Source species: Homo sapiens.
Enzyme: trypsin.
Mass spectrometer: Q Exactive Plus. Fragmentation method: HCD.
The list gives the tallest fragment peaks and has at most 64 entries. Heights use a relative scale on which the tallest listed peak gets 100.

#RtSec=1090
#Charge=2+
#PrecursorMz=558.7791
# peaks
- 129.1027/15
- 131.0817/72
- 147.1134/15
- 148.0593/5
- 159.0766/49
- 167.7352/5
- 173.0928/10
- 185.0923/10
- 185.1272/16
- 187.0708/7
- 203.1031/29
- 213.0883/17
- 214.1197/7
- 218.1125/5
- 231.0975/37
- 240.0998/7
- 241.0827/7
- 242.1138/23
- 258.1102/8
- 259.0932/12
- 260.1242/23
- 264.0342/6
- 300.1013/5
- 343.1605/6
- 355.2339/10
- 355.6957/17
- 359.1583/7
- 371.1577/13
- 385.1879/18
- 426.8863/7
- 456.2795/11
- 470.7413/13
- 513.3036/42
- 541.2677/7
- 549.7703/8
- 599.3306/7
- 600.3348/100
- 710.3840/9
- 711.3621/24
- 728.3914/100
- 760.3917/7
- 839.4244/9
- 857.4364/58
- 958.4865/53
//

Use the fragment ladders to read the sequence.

Precursor neutral mass is 1115.544 Da (m/z 558.7791, charge state 2+).

y ions read from the C-terminal end; the starting point is water plus a proton (19.018):
y1 185.1272: +166.1094 = R(+10.01)
y3 355.2339: +170.1067 = perhaps A + V, or G + L/I (order unknown)
y4 456.2795: +101.0456 = T
y5 513.3036: +57.0241 = G
y6 600.3348: +87.0312 = S
y7 728.3914: +128.0566 = Q
y8 857.4364: +129.0450 = E
y9 958.4865: +101.0501 = T
What remains between the final y ion and the whole peptide (MH+)? 158.06 = perhaps A + S, or G + T (order unknown)

Stepping through the b ions from the N-terminus, beginning from a proton (1.007):
b2 159.0766: +158.0693 = perhaps A + S, or G + T (order unknown)
b3 260.1242: +101.0476 = T

Putting the steps together: <158.0693>TEQSGT<170.1067>R[Label:13C(6)15N(4)]. This is not a full sequence.

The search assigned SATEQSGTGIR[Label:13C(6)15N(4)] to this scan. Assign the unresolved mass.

The gap of 158.0693 is SA, calculated 158.069.
The gap of 170.1067 is GI, calculated 170.106.
The whole peptide comes to 1115.545 Da, against 1115.544 measured.

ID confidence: 99%
Peak identities:
131.08 → a2
159.08 → b2
173.09 → internal AT
185.13 → y1
203.10 → internal TE-CO
213.09 → internal TE-H2O
231.10 → internal TE
240.10 → internal EQ-H2O
242.11 → b3-H2O
258.11 → internal EQ
260.12 → b3
355.23 → y3
355.70 → y7-H2O^2
359.16 → internal TEQ
371.16 → b4-H2O
456.28 → y4
470.74 → y9-H2O^2
513.30 → y5
549.77 → p-H2O^2
600.33 → y6
710.38 → y7-H2O
711.36 → y7-NH3
728.39 → y7
839.42 → y8-H2O
857.44 → y8
958.49 → y9